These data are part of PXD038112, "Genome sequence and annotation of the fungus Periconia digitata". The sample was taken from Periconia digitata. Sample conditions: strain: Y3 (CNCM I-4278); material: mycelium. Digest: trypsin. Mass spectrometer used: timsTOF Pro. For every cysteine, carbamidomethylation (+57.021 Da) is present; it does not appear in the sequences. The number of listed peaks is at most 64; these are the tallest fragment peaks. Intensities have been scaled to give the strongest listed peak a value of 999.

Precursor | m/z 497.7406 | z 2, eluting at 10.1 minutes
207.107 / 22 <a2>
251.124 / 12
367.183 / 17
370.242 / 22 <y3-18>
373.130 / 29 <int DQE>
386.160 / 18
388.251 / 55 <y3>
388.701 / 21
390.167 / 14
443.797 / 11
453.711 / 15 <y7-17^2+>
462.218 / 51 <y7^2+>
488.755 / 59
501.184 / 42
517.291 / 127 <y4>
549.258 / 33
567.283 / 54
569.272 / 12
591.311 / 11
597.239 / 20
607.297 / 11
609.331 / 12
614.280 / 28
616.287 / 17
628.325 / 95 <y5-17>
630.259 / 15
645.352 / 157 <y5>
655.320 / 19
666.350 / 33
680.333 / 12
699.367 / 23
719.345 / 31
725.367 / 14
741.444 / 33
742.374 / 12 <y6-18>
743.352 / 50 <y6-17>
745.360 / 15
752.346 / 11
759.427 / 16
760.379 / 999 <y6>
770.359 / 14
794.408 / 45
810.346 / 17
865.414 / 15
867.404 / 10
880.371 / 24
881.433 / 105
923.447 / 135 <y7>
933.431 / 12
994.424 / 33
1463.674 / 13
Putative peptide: AYDQEQLK (confidence 0.99)
Modifications: none; Elemental formula: C43H67N11O16; Theoretical neutral mass: 993.4767 Da; Error: -10.1 ppm; Backbone bonds with an ion: 5 of 7; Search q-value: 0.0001; Observed mass: 993.467 Da